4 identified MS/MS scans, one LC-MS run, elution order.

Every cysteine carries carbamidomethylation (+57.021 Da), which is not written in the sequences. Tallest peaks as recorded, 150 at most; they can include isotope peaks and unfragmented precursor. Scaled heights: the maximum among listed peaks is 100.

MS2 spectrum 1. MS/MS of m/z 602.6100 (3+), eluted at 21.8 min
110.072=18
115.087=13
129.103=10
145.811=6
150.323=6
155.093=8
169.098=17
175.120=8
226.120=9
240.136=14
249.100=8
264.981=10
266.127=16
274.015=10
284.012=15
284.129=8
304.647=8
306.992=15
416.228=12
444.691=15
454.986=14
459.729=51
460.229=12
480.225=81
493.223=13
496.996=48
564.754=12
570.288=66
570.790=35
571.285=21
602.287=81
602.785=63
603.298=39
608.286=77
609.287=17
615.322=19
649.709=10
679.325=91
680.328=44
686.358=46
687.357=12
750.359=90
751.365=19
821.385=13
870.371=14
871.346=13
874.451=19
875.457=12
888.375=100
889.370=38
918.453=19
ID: NKEEGGASDPAAAQGM(+15.99)TR
Estimated confidence: 90%
Share of listed intensity explained: 57%
Fragment ions:
| m/z | ion |
|---|---|
| 888.375 | b9 |
| 679.325 | y6 |
| 750.359 | y7 |
| 480.225 | y4 |
| 608.286 | y5 |
| 459.729 | y9^2+ |
| 686.358 | y7-CH4SO |
| 680.328 | y6 isotope |
| 615.322 | y6-CH4SO |
| 918.453 | y9 |
| 751.365 | y7 isotope |
| 609.287 | y5 isotope |
| 169.098 | int. PA |
| 444.691 | b9^2+ |
| 870.371 | b9-H2O |
| 240.136 | int. PAA |
| 493.223 | b10^2+ |
| 871.346 | b9-NH3 |
| 460.229 | y9^2+ isotope |
| 416.228 | y4-CH4SO |
| 687.357 | y7-CH4SO isotope |
| 226.120 | b2-NH3 |
| 175.120 | y1 |
| 304.647 | y5^2+ |

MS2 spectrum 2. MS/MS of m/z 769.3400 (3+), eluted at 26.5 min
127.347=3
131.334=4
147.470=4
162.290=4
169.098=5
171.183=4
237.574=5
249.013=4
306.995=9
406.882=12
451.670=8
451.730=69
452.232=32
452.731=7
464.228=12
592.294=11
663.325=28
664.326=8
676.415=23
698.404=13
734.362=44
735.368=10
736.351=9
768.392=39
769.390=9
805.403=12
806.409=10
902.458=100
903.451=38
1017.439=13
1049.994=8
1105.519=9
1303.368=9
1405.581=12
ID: GGGSEENKEEGGASDPAAAQGMTR
Estimated confidence: 90%
Share of listed intensity explained: 59%
Fragment ions:
| m/z | ion |
|---|---|
| 902.458 | y9 |
| 451.730 | y9^2+ |
| 734.362 | y7 |
| 452.232 | y9^2+ isotope |
| 663.325 | y6 |
| 464.228 | y4 |
| 805.403 | y8 |
| 592.294 | y5 |
| 806.409 | y8 isotope |
| 735.368 | y7 isotope |
| 664.326 | y6 isotope |
| 452.731 | y9^2+ 2nd isotope |
| 169.098 | int. PA |

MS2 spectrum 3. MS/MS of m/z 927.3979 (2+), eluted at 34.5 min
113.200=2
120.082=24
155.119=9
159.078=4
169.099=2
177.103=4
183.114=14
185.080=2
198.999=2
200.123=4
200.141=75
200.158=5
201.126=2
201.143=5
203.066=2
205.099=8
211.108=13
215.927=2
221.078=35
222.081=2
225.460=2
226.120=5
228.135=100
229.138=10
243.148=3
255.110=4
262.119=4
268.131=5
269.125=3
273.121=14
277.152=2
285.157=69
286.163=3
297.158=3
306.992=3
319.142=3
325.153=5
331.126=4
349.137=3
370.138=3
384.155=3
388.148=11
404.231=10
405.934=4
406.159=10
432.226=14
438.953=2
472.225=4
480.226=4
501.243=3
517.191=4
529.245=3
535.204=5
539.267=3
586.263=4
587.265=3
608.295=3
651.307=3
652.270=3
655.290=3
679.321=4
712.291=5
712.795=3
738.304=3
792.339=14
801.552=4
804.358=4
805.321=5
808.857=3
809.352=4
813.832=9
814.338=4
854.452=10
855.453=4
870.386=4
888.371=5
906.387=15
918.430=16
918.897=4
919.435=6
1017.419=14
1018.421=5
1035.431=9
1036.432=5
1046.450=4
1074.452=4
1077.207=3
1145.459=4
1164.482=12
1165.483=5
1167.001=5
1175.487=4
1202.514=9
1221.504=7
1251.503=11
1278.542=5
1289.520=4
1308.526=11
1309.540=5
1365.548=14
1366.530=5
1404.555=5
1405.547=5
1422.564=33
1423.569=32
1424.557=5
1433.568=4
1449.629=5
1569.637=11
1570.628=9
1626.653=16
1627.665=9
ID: NLGFGGGSEENKEEGGASD
Estimated confidence: 99%
Share of listed intensity explained: 73%
Fragment ions:
| m/z | ion |
|---|---|
| 228.135 | b2 |
| 200.141 | a2 |
| 285.157 | b3 |
| 221.078 | y2 |
| 1422.564 | y15 |
| 1423.569 | y15 isotope |
| 120.082 | F immonium |
| 1626.653 | y17 |
| 906.387 | y9 |
| 792.339 | y8 |
| 1017.419 | y10-H2O |
| 273.121 | int. GGAS |
| 432.226 | b4 |
| 1365.548 | y14 |
| 211.108 | b2-NH3 |
| 388.148 | y5-H2O |
| 1308.526 | y13 |
| 1569.637 | y16 |
| 1251.503 | y12 |
| 229.138 | b2 isotope |
| 404.231 | a4 |
| 406.159 | y5 |
| 1627.665 | y17 isotope |
| 813.832 | y17^2+ |
| 1570.628 | y16 isotope |
| 1035.431 | y10 |
| 205.099 | int. GF |
| 1405.547 | y15-NH3 |
| 1036.432 | y10 isotope |
| 1018.421 | y10-H2O isotope |
| 1309.540 | y13 isotope |
| 201.143 | a2 isotope |
| 888.371 | y9-H2O |
| 1404.555 | y15-H2O |
| 535.204 | y6 |
| 268.131 | b3-NH3 |
| 805.321 | y17-NH3^2+ |
| 331.126 | y4-H2O |
| 177.103 | int. GF-CO |
| 586.263 | b7-NH3 |
| 262.119 | int. GFG |
| 814.338 | y17^2+ isotope |
| 472.225 | b5-NH3 |
| 517.191 | y6-H2O |
| 159.078 | int. AS |
| 529.245 | b6-NH3 |
| 349.137 | y4 |
| 319.142 | int. GFGG |
| 587.265 | b7-NH3 isotope |
| 286.163 | b3 isotope |
| 243.148 | int. NK |
| 203.066 | y2-H2O |
| 222.081 | y2 isotope |

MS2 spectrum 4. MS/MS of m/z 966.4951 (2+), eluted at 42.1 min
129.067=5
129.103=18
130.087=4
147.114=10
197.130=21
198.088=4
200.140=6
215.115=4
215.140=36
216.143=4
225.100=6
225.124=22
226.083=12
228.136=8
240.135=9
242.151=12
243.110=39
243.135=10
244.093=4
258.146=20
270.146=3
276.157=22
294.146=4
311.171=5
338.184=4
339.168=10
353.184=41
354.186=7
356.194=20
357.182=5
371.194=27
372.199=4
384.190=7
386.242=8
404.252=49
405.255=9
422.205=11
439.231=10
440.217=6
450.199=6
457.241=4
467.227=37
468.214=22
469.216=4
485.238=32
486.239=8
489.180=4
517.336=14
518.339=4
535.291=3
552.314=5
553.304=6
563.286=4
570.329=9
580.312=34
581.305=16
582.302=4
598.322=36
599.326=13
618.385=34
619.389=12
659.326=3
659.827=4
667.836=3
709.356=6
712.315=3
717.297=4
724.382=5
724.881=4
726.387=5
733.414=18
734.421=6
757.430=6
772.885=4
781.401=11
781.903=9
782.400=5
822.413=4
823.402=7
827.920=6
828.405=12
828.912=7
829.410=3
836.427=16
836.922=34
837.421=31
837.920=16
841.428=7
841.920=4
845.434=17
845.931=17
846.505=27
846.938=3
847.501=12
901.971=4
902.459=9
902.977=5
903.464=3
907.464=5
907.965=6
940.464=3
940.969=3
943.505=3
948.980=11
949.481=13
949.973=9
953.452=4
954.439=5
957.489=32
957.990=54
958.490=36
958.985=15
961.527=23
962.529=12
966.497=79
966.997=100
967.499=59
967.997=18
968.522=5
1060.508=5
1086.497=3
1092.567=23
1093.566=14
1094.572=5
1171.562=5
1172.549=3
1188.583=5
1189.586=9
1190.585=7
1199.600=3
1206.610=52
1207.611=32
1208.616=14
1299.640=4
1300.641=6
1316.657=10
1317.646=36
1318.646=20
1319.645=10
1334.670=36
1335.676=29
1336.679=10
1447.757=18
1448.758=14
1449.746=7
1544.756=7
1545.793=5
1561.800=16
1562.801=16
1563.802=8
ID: Q(+0.98)IQNLQNMDLDTIKEK
Estimated confidence: 99%
Share of listed intensity explained: 84%
Fragment ions:
| m/z | ion |
|---|---|
| 966.997 | precursor^2+ isotope |
| 966.497 | precursor^2+ |
| 967.499 | precursor^2+ 2nd isotope |
| 957.990 | precursor-NH3^2+ |
| 1206.610 | y10 |
| 404.252 | y3 |
| 353.184 | b3-H2O |
| 243.110 | int. QN |
| 467.227 | b4-H2O |
| 1317.646 | y11-NH3 |
| 958.490 | precursor-NH3^2+ isotope |
| 598.322 | b5 |
| 215.140 | a2 |
| 1334.670 | y11 |
| 836.922 | y14-NH3^2+ |
| 618.385 | y5 |
| 580.312 | b5-H2O |
| 485.238 | b4 |
| 957.489 | precursor-H2O^2+ |
| 1207.611 | y10 isotope |
| 837.421 | y14-NH3^2+ isotope |
| 1335.676 | y11 isotope |
| 846.505 | y7 |
| 371.194 | b3 |
| 961.527 | y8 |
| 1092.567 | y9 |
| 225.124 | b2-H2O |
| 276.157 | y2 |
| 468.214 | b4-NH3 |
| 1318.646 | y11-NH3 isotope |
| 356.194 | int. IQN |
| 258.146 | y2-H2O |
| 967.997 | precursor^2+ 3rd isotope |
| 1447.757 | y12 |
| 129.103 | y1-H2O |
| 733.414 | y6 |
| 845.434 | y14^2+ |
| 845.931 | y14^2+ isotope |
| 1561.800 | y13 |
| 1562.801 | y13 isotope |
| 836.427 | y14-H2O^2+ |
| 837.920 | y14-NH3^2+ 2nd isotope |
| 958.985 | precursor-NH3^2+ 2nd isotope |
| 517.336 | y4 |
| 1093.566 | y9 isotope |
| 1448.758 | y12 isotope |
| 1208.616 | y10 2nd isotope |
| 599.326 | b5 isotope |
| 619.389 | y5 isotope |
| 242.151 | int. IQ |
| 962.529 | y8 isotope |
| 847.501 | y7 isotope |
| 781.401 | y13^2+ |
| 1336.679 | y11 2nd isotope |
| 1316.657 | y11-H2O |
| 243.135 | b2 |
| 147.114 | y1 |
| 1319.645 | y11-NH3 2nd isotope |
| 781.903 | y13^2+ isotope |
| 1189.586 | y10-NH3 |
| 405.255 | y3 isotope |
| 570.329 | a5 |
| 386.242 | y3-H2O |
| 228.136 | int. NL |
| 1563.802 | y13 2nd isotope |
| 486.239 | b4 isotope |
| 354.186 | b3-H2O isotope |
| 823.402 | b7-NH3 |
| 1544.756 | y13-NH3 |
| 1190.585 | y10-NH3 isotope |
| 709.356 | b6-NH3 |
| 734.421 | y6 isotope |
| 200.140 | int. NL-CO |
| 726.387 | b6 |
| 724.382 | y12^2+ |
| 954.439 | b8-NH3 |
| 1094.572 | y9 2nd isotope |
| 782.400 | y13^2+ 2nd isotope |
| 822.413 | b7-H2O |
| 659.827 | y11-NH3^2+ isotope |
| 372.199 | b3 isotope |
| 901.971 | y15^2+ |
| 216.143 | a2 isotope |
| 953.452 | b8-H2O |
| 457.241 | a4 |
| 130.087 | y1-NH3 |
| 772.885 | y13-NH3^2+ |
| 518.339 | y4 isotope |
| 724.881 | y12^2+ isotope |
| 469.216 | b4-NH3 isotope |
| 215.115 | int. QN-CO |
| 489.180 | int. QNMD |
| 659.326 | y11-NH3^2+ |
| 943.505 | y8-H2O |
| 667.836 | y11^2+ |
| 1086.497 | b9 |

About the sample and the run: Taxon: Homo sapiens. Which fragmentation method? HCD.